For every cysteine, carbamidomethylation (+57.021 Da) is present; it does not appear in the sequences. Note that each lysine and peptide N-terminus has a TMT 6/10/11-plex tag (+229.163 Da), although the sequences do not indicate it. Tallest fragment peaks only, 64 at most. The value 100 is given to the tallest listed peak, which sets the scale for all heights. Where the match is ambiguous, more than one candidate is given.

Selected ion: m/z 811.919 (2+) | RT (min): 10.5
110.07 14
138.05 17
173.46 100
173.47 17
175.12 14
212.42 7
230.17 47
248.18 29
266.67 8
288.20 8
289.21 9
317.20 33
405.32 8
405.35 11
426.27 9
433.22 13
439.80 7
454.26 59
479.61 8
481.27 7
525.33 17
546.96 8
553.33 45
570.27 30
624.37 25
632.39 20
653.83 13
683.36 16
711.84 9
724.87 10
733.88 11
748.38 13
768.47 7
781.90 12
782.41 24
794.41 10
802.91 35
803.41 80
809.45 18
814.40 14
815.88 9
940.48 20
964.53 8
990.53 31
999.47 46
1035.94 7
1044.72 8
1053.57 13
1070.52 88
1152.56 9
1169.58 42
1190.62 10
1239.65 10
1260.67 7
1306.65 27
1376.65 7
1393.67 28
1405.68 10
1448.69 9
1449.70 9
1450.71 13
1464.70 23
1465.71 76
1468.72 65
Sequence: SHVAGQMLHGGGSR
Certainty: 0.90
Elemental formula: C64[13C]4H112N23[15N]O20S | Bond coverage: 9 of 13 | Precursor neutral mass: 1621.823 Da | Order not shown by the fragments: G5-Q6, G10-S13
Labelled peaks: 1070.52 -> y11; 803.41 -> precursor-17^2+; 454.26 -> b2; 230.17 -> cleaved tag; 999.47 -> y10; 553.33 -> b3; 1169.58 -> y12; 802.91 -> precursor-18^2+; 317.20 -> b1; 570.27 -> y6; 1306.65 -> y13; 624.37 -> b4; 940.48 -> b7; 809.45 -> b6; 525.33 -> a3; 683.36 -> y7; 175.12 -> y1; 110.07 -> imm(H); 814.40 -> y8; 433.22 -> y5; 1053.57 -> b8; 653.83 -> y13^2+; 1190.62 -> b9; 724.87 -> b13^2+; 426.27 -> a2; 1152.56 -> y12-17; 289.21 -> a1

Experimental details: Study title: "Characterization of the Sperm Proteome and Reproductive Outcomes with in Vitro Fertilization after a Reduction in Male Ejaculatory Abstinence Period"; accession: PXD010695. Sample species: Homo sapiens. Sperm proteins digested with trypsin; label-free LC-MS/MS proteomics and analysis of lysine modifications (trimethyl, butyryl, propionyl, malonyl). Protease used: trypsin. Instrument: Orbitrap Fusion (fragmentation by HCD).